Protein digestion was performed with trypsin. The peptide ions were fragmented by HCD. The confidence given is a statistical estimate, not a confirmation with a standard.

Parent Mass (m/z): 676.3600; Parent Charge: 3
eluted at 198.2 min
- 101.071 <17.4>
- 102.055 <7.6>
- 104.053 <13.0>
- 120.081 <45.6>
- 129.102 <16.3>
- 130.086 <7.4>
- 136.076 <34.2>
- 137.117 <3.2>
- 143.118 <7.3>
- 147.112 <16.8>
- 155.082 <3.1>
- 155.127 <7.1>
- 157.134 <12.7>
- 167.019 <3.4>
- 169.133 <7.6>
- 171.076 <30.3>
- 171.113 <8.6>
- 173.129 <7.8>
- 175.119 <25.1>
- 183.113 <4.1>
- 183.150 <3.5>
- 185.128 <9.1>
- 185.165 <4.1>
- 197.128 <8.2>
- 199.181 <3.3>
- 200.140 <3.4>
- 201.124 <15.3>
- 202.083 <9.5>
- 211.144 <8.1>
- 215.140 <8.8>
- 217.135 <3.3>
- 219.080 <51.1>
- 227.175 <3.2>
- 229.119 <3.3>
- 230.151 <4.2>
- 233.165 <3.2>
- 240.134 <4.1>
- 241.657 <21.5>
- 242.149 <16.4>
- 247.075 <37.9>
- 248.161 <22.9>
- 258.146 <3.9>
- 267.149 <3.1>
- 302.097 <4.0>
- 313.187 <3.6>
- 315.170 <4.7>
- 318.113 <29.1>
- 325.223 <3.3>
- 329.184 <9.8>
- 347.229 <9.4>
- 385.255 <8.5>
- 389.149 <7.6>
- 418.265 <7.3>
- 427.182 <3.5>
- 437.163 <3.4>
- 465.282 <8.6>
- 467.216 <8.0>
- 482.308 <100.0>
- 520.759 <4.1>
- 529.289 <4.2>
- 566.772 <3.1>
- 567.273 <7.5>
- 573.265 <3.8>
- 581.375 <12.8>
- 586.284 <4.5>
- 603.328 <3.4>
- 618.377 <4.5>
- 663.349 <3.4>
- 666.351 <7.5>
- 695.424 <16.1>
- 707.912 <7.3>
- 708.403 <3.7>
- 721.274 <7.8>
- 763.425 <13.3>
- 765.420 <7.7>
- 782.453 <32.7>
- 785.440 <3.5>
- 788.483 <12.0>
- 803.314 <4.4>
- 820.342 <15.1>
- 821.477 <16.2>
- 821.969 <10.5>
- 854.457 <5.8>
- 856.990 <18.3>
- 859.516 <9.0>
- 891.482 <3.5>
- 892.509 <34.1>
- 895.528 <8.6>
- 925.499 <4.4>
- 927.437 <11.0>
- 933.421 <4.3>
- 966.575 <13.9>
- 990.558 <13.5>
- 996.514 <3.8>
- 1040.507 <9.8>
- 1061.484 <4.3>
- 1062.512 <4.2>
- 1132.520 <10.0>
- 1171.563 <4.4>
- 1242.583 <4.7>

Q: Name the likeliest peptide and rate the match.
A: {"AN[Deamidated]DYANAVLQALSNVPPLR": "90%", "ANDYAN[Deamidated]AVLQALSNVPPLR": "5%"}
Localization is not certain.

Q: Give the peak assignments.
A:
m/z 175.119: y1
m/z 385.255: y3
m/z 482.308: y4
m/z 241.657: y4²⁺
m/z 581.375: y5
m/z 695.424: y6
m/z 782.453: y7
m/z 895.528: y8
m/z 966.575: y9
m/z 302.097: b3
m/z 721.274: b7
m/z 820.342: b8
m/z 933.421: b9
m/z 1061.484: b10
m/z 1132.520: b11
m/z 465.282: y4-NH3
m/z 765.420: y7-NH3
m/z 803.314: b8-NH3
m/z 313.187: internal LQA
m/z 101.071: immonium Q
m/z 136.076: immonium Y

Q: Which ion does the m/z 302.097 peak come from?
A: The signal at m/z 302.097 corresponds to b3, namely the first 3 residues (AND), charge 1+.

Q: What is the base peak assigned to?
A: That peak, m/z 482.308, is y4: the last 4 residues (PPLR), charge 1+.